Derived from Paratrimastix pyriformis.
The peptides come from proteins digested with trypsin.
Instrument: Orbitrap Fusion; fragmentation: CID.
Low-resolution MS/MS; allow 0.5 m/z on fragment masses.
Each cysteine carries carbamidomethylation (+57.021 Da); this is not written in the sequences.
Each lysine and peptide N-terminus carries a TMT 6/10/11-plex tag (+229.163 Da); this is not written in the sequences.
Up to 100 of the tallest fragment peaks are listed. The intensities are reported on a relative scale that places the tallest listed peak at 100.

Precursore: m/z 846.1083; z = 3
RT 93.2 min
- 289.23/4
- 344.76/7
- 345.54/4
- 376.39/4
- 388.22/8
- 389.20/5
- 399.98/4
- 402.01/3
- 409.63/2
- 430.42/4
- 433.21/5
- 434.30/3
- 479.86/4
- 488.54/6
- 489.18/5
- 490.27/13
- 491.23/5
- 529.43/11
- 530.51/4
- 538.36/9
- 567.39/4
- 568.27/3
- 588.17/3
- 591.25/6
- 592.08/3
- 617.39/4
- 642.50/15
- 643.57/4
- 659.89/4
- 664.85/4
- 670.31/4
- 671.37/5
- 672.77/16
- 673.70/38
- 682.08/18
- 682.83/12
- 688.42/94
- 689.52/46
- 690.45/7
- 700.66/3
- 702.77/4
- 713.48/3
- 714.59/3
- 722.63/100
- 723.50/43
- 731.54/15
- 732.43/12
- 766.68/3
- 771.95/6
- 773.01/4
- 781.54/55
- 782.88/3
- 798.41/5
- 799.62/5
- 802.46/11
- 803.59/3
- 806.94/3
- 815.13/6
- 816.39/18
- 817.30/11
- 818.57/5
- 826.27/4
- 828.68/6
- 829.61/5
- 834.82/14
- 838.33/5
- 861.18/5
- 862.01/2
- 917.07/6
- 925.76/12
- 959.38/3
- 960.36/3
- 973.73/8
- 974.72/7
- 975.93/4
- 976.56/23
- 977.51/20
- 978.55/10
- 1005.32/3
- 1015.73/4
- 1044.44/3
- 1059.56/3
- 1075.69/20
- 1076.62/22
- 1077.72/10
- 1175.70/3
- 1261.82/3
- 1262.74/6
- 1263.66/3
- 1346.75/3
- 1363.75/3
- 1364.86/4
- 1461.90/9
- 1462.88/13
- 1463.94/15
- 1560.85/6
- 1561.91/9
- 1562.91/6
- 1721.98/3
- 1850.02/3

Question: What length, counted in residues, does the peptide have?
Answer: 19 residues in total.

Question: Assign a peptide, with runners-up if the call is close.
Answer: TVVLCGNCQTVVCQPTGGK (high)

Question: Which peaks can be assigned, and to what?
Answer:
* 344.76 = y5^2+
* 376.39 = y1
* 490.27 = y3
* 491.23 = y3 13C
* 529.43 = b3
* 530.51 = b3 13C
* 538.36 = y8^2+
* 642.50 = b4
* 643.57 = b4 13C
* 671.37 = y5-NH3
* 672.77 = b10-H2O^2+
* 682.08 = b10^2+
* 688.42 = y5
* 689.52 = y5 13C
* 722.63 = b11-H2O^2+
* 731.54 = b11^2+
* 771.95 = b12-H2O^2+
* 802.46 = b5
* 803.59 = b5 13C
* 816.39 = y6
* 817.30 = y6 13C
* 976.56 = y7
* 1075.69 = y8
* 1461.90 = b11
* 1560.85 = b12

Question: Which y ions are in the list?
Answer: y1, y3, y5, y6, y7 and y8.